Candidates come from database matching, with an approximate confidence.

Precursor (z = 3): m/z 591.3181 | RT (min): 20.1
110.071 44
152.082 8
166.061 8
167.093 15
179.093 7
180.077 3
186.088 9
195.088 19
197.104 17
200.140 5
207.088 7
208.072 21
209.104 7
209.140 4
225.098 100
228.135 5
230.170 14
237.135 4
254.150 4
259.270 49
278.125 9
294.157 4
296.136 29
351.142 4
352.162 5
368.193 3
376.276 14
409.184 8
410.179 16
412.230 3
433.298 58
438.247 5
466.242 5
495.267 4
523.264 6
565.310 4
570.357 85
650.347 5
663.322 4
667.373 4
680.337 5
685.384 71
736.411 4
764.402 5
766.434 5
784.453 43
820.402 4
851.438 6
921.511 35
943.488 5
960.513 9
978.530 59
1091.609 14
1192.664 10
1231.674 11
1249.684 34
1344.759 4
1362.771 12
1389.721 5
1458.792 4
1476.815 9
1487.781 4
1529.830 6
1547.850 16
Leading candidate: SHANIGTIGHVDHGK(+229.16), probability 0.99
Elemental formula: C73[13C]4H123N24[15N]O23 | Calculated mass: 1770.9328 Da | Error: -0.2 ppm | Explained intensity: 82% | Bonds covered: 13 of 14 | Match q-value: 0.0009 | From protein: Elongation factor Tu (tuf, P33166) | Species: Bacillus subtilis | Measured neutral mass: 1770.932 Da | Order not shown by the fragments: S1-H2
Fragment ions:
110.071 44 imm. H
152.082 8 ?
166.061 8 ?
167.093 15 internal-GH-CO
179.093 7 ?
180.077 3 ?
186.088 9 internal-AN
195.088 19 internal-GH
197.104 17 a2
200.140 5 internal-NI-CO
207.088 7 b2-H2O
208.072 21 ?
209.104 7 internal-HA
209.140 4 internal-HV-CO
225.098 100 b2
228.135 5 internal-NI
230.170 14 tag ion
237.135 4 internal-HV
254.150 4 ?
259.270 49 ?
278.125 9 b3-H2O
294.157 4 internal-GHV
296.136 29 b3
351.142 4 ?
352.162 5 internal-HVD
368.193 3 ?
376.276 14 y1
409.184 8 internal-GHVD
410.179 16 b4
412.230 3 ?
433.298 58 y2
438.247 5 ?
466.242 5 ?
495.267 4 a5
523.264 6 b5
565.310 4 ?
570.357 85 y3
650.347 5 ?
663.322 4 b7-H2O
667.373 4 y4-H2O
680.337 5 ?
685.384 71 y4
736.411 4 ?
764.402 5 ?
766.434 5 ?
784.453 43 y5
820.402 4 ?
851.438 6 b9
921.511 35 y6
943.488 5 ?
960.513 9 ?
978.530 59 y7
1091.609 14 y8
1192.664 10 y9
1231.674 11 y10-H2O
1249.684 34 y10
1344.759 4 y11-H2O
1362.771 12 y11
1389.721 5 ?
1458.792 4 y12-H2O
1476.815 9 y12
1487.781 4 ?
1529.830 6 y13-H2O
1547.850 16 y13

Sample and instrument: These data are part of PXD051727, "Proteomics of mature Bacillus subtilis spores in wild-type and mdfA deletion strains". The biological material was derived from Bacillus subtilis PY79. Sample details: strain: PY79; material: mature spores; extract: high pH reversed-phase peptide fraction; fraction: 2. Protease for the digest: trypsin. The instrument was Orbitrap Fusion.